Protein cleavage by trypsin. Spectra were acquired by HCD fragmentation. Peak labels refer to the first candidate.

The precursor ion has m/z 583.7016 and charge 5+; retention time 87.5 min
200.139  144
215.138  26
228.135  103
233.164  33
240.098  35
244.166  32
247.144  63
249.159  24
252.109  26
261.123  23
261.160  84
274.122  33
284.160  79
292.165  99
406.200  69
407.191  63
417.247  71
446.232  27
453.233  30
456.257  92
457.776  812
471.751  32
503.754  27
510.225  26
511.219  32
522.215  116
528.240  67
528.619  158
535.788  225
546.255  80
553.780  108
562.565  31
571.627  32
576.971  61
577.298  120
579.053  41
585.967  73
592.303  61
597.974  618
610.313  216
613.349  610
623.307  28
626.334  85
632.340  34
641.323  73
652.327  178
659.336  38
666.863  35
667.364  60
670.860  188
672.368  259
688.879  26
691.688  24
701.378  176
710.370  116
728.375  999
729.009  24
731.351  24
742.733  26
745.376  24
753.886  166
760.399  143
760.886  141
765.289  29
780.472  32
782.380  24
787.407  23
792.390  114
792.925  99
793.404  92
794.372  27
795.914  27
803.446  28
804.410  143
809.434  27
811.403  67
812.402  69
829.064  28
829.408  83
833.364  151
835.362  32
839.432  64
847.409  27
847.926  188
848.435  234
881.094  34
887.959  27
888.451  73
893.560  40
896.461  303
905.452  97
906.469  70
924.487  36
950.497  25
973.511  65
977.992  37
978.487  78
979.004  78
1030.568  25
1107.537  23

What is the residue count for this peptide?
A total of 26 residues.

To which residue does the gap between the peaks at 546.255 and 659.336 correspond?
The interval measures 113.081 and matches leucine or isoleucine (L/I), residue mass 113.084.

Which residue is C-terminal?
Lysine [K].

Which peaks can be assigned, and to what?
{"240.098": "b2-NH3", "446.232": "y7²⁺", "528.240": "b5-H2O", "546.255": "b5", "553.780": "y9²⁺", "597.974": "y16³⁺", "610.313": "y10²⁺", "626.334": "y5", "641.323": "b6-H2O", "652.327": "y17³⁺", "659.336": "b6", "666.863": "y11²⁺", "701.378": "y12-H2O²⁺", "710.370": "y12²⁺", "745.376": "y13-NH3²⁺", "753.886": "y13²⁺", "795.914": "y14-NH3²⁺", "804.410": "y14²⁺", "829.408": "b8-H2O", "839.432": "y15-NH3²⁺", "847.409": "b8", "847.926": "y15²⁺", "848.435": "y15²⁺ M+1", "887.959": "y16-NH3²⁺", "896.461": "y16²⁺", "977.992": "y17²⁺", "978.487": "y17²⁺ M+1"}

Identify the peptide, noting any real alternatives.
1. QQSTTLSTLYPSTSSLLTNHQHEGRK (prob. 99%)

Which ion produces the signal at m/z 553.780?
The ion y9²⁺ accounts for m/z 553.780: the last 9 residues (TNHQHEGRK), charge 2+.